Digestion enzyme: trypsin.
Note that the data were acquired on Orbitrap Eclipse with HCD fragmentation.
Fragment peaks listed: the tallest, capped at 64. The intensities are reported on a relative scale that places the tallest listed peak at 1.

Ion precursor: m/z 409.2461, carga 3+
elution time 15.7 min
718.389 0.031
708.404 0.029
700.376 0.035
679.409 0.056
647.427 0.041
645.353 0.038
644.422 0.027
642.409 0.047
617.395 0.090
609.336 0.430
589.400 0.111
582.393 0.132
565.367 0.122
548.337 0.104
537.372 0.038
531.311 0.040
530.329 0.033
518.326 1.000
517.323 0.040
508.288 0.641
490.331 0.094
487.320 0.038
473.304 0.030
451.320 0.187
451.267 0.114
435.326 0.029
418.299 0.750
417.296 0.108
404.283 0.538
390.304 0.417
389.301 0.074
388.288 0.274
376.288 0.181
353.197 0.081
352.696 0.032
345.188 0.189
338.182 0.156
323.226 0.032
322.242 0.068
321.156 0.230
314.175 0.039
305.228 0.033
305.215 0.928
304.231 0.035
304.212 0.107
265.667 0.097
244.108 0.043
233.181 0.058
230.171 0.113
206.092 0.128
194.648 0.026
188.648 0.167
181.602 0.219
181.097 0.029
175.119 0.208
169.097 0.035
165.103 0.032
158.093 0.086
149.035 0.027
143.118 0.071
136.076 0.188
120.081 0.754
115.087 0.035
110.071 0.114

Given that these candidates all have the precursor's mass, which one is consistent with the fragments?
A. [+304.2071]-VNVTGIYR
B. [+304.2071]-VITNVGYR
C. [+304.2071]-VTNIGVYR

The answer is A. Compare the matched b and y ions: 9 for A, 3 for B and 3 for C.

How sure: high
Assigned peaks:
136.076  Y immonium
158.093  y1-NH3
175.119  y1
305.215  cleaved tag
321.156  y2-NH3
338.182  y2
376.288  a1
404.283  b1
451.267  y3
490.331  a2
508.288  y4
518.326  b2
589.400  a3
609.336  y5
617.395  b3
708.404  y6